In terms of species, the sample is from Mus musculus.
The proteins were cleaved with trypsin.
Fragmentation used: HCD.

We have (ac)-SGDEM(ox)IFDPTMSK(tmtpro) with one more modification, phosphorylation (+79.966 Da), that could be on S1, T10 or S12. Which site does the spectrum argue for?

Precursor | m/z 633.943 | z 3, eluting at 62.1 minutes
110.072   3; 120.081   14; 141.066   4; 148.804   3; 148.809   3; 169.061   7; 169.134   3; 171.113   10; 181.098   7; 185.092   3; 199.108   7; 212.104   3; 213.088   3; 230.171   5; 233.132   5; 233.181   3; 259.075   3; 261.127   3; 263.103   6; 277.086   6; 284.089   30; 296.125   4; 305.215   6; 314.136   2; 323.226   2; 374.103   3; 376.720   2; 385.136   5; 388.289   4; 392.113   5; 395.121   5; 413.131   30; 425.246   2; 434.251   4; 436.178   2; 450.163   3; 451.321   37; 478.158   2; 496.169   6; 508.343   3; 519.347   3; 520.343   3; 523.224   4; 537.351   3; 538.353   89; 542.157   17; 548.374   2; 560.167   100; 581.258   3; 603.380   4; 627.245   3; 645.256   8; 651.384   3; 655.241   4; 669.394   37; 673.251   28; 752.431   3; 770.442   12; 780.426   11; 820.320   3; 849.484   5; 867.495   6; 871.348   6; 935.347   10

Modification site S1, peptide (ac)-S(ph)GDEM(ox)IFDPTMSK(tmtpro). Agreement with y5²⁺ at 434.251, y4 at 770.442 and y5 at 867.495 is found for S1 but not for T10. The fragment evidence, y2 at 538.353, y3 at 669.394 and y4 at 770.442, agrees with S1 but not with S12.

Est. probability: 0.99
Peak labels: 120.081 = immonium F, 169.061 = b2-H3PO4, 171.113 = PT-CO internal, 181.098 = PT-H2O internal, 185.092 = DP-CO internal, 199.108 = PT internal, 213.088 = DP internal, 233.132 = M(ox)I-CO internal, 259.075 = EM(ox)-H2O internal, 261.127 = M(ox)I internal, 263.103 = FD internal, 277.086 = EM(ox) internal, 284.089 = b3-H3PO4, 296.125 = DPT-H2O internal, 305.215 = whole tag, 314.136 = DPT internal, 374.103 = DEM(ox)-H2O internal, 376.720 = y4-H2O²⁺, 392.113 = DEM(ox) internal, 413.131 = b4-H3PO4, 425.246 = y5-H2O²⁺, 434.251 = y5²⁺, 451.321 = y1, 520.343 = y2-H2O, 523.224 = M(ox)IFD internal, 538.353 = y2, 560.167 = b5-H3PO4, 651.384 = y3-H2O, 669.394 = y3, 673.251 = b6-H3PO4, 752.431 = y4-H2O, 770.442 = y4, 820.320 = b7-H3PO4, 849.484 = y5-H2O, 867.495 = y5, 935.347 = b8-H3PO4